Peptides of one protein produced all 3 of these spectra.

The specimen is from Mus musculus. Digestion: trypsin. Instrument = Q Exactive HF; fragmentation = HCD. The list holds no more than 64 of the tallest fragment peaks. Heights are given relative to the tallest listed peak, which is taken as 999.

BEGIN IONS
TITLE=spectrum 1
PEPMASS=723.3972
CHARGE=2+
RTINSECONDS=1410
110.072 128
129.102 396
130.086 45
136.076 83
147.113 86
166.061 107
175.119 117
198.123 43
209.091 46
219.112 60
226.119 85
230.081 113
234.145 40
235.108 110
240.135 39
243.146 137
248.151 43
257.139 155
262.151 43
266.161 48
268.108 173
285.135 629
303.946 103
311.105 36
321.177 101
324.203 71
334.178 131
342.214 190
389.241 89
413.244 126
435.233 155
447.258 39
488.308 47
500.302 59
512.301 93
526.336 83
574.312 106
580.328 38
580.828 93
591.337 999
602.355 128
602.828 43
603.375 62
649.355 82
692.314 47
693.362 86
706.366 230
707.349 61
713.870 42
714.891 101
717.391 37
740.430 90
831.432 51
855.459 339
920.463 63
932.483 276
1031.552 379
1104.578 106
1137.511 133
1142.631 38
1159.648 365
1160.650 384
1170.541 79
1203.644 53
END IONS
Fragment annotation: 175.119: y1, 591.337: y4, 706.366: y5, 920.463: y7, 1104.578: y9, 1203.644: y10, 243.146: b2, 342.214: b3, 526.336: b5, 740.430: b7, 855.459: b8, 574.312: y4-17, 226.119: b2-17, 324.203: b3-18, 714.891: precursor-17^2, 136.076: imm. Y
Best match: NKVAIVDDPRYR 99%
Another precursor seems to contribute: FHKVTNDNLLSR (2+, m/z 722.39): 262.151: y2, 285.135: b2, 512.301: b4, 717.391: y6, 831.432: y7, 932.483: y8, 1031.552: y9, 1159.648: y10

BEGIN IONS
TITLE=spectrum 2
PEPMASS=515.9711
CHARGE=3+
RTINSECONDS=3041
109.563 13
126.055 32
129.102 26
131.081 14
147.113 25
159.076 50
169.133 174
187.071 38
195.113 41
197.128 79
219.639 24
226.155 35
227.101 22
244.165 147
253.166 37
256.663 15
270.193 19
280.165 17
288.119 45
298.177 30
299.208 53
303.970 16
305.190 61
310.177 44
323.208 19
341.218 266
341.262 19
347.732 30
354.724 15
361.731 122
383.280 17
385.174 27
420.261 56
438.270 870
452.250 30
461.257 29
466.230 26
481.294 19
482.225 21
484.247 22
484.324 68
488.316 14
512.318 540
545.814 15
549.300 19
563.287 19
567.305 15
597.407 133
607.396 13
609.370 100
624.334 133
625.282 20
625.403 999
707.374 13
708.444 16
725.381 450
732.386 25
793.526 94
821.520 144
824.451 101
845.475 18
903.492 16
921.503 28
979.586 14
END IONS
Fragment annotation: 147.113: y1, 244.165: y2, 341.218: y3, 438.270: y4, 219.639: y4^2, 624.334: y6, 725.381: y7, 824.451: y8, 921.503: y9, 461.257: y9^2, 270.193: b2, 383.280: b3, 512.318: b4, 256.663: b4^2, 625.403: b5, 361.731: b6^2, 821.520: b7, 979.586: b9, 129.102: y1-18, 226.155: y2-18, 323.208: y3-18, 420.261: y4-18, 549.300: y5-18, 707.374: y7-18, 903.492: y9-18, 452.250: y9-18^2, 253.166: b2-17, 607.396: b5-18, 481.294: b9-18^2, 545.814: b10-18^2, 484.324: a4, 597.407: a5, 793.526: a7, 131.081: internal-TG-28, 159.076: internal-TG, 169.133: internal-PV-28, 187.071: internal-GE, 195.113: internal-PP, 197.128: internal-PV, 227.101: internal-EP, 280.165: internal-PVT-18, 288.119: internal-TGE, 298.177: internal-PVT, 385.174: internal-TGEP
Best match: LRLEIPVTGEPPPK 99%

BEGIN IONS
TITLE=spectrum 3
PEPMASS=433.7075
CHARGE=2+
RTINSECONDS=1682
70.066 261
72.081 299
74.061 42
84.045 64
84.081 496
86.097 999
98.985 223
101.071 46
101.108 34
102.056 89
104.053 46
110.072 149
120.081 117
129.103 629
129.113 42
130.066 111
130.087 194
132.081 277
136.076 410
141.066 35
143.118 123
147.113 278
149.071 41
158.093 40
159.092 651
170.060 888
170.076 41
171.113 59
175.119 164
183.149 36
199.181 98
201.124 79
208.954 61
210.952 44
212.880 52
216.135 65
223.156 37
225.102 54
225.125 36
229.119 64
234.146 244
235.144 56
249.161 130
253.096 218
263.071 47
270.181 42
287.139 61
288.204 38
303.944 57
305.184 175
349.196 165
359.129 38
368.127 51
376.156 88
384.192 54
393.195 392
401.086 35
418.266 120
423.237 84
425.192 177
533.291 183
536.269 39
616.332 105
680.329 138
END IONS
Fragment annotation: 147.113: y1, 234.146: y2, 305.184: y3, 418.266: y4, 533.291: y5, 680.329: y6, 129.103: y1-18, 130.087: y1-17, 216.135: y2-18, 201.124: y4-17^2, 616.332: y6-64, 425.192: precursor-17^2, 376.156: internal-M[Oxidation]DL, 84.081: imm. K-17, 86.097: imm. L/I, 101.108: imm. K, 104.053: imm. M, 159.092: imm. W
Best match: WM[Oxidation]DLASK 99%

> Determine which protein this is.
Myosin-binding protein C, slow-type (Mybpc1, A0A571BEN1).

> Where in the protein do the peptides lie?
WMDLASK (86-92), LRLEIPVTGEPPPK (530-543), NKVAIVDDPRYR (1052-1063).

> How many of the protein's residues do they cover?
The peptides cover 33 of the 1139 residues, i.e. 3%.